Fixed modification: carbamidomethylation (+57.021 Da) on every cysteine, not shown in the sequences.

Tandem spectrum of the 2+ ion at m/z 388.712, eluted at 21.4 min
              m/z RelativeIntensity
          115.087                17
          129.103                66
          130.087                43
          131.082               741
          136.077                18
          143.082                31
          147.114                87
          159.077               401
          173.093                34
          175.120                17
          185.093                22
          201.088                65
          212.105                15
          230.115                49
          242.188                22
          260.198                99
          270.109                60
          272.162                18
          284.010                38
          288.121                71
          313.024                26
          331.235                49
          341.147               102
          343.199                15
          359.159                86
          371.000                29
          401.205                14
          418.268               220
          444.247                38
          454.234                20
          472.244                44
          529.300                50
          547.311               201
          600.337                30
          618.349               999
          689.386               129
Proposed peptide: SAAESALK
Conf.: near certain
Modifications: none
Elemental formula: C32H57N9O13
Monoisotopic mass: 775.4076 Da
Explained intensity: 93%
Protein: Cingulin (CGN, Q9P2M7)
Protein positions: 1163-1170
Taxon: Homo sapiens
Order not shown by the fragments: none
Fragment ions: internal AA-28 (115.087) | y1-18 (129.103) | y1-17 (130.087) | a2 (131.082) | internal AA (143.082) | y1 (147.114) | b2 (159.077) | internal AE-28 (173.093) | internal AE (201.088) | b3-18 (212.105) | b3 (230.115) | y2-18 (242.188) | y2 (260.198) | internal AES-18 (270.109) | internal SAL (272.162) | internal AES (288.121) | y3 (331.235) | b4-18 (341.147) | b4 (359.159) | internal ESAL (401.205) | y4 (418.268) | y5-18 (529.300) | y5 (547.311) | y6-18 (600.337) | y6 (618.349) | y7 (689.386)

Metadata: Source organism: Homo sapiens. Proteolysis was carried out with trypsin. The fragmentation method was HCD.